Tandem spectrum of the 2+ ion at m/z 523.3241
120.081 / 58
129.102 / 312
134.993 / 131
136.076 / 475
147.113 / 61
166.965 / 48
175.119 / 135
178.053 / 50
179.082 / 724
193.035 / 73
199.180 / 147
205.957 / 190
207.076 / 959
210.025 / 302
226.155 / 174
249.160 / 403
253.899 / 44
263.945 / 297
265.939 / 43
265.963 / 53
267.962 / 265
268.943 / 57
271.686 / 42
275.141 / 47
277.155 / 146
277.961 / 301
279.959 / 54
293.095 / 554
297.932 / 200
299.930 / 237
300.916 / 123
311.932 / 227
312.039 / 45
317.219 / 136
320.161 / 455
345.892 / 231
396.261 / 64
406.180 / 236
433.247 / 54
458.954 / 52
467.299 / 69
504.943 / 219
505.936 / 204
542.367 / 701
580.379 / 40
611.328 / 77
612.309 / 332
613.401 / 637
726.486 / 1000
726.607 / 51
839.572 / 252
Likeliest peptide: [Carbamyl]-YILAPKGLK, probability 0.85
Chemical formula: C50H84N12O12 | Precursor mass error: +0.5 ppm | Intensity explained: 51% | Bonds covered: 6 of 8 | Precursor neutral mass: 1044.634 Da
Fragment matches:
m/z 726.49: y7
m/z 207.08: b1
m/z 179.08: a1
m/z 542.37: y5
m/z 613.40: y6
m/z 136.08: Imm-Y
m/z 320.16: b2
m/z 129.10: y1-H2O
m/z 839.57: y8
m/z 226.16: internal PK
m/z 317.22: y3
m/z 396.26: internal PKGL
m/z 147.11: y1
m/z 433.25: b3
m/z 271.69: y5++

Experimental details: The protease used was trypsin. MS/MS acquired on Q Exactive Plus.